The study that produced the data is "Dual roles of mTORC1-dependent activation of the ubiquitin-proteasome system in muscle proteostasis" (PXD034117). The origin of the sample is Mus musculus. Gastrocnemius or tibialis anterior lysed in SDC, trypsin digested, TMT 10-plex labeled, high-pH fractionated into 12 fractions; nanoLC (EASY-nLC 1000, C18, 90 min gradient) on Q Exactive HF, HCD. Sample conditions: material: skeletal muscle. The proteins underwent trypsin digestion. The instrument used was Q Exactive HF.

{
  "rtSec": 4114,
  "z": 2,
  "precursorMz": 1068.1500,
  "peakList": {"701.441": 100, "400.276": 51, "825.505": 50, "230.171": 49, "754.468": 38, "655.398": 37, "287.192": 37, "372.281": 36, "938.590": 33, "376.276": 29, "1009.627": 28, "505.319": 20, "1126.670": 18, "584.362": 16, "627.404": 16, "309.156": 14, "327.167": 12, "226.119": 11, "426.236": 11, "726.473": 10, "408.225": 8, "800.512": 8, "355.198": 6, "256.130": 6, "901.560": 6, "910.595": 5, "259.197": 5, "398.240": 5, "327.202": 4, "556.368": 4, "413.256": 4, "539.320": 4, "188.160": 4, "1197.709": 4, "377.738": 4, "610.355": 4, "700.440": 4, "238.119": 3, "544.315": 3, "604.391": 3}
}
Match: [TMT6plex]-GLPSAVALAPQTVPVEK[TMT6plex]
Est. probability: 0.99
Elemental formula: C92[13C]8H169N21[15N]2O27 | Calculated mass: 2134.2767 Da | Mass error: +4.1 ppm | Cleavages seen: 14 of 16 | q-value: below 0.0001 | Observed mass: 2134.285 Da | Order not shown by the fragments: P3-S4, P10-Q11
Peak labels: 226.119 (internal-PQ); 230.171 (cleaved tag); 238.119 (internal-PSA-H2O); 256.130 (internal-PSA); 259.197 (a1); 287.192 (b1); 309.156 (internal-PQT-H2O); 327.167 (internal-PQT); 355.198 (internal-PSAV); 372.281 (a2); 376.276 (y1); 400.276 (b2); 426.236 (internal-PQTV); 505.319 (y2); 539.320 (internal-PSAVAL); 556.368 (a4); 584.362 (b4); 604.391 (y3); 627.404 (a5); 655.398 (b5); 701.441 (y4); 726.473 (a6); 754.468 (b6); 800.512 (y5); 825.505 (b7); 901.560 (y6); 910.595 (a8); 938.590 (b8); 1009.627 (b9); 1126.670 (y8); 1197.709 (y9)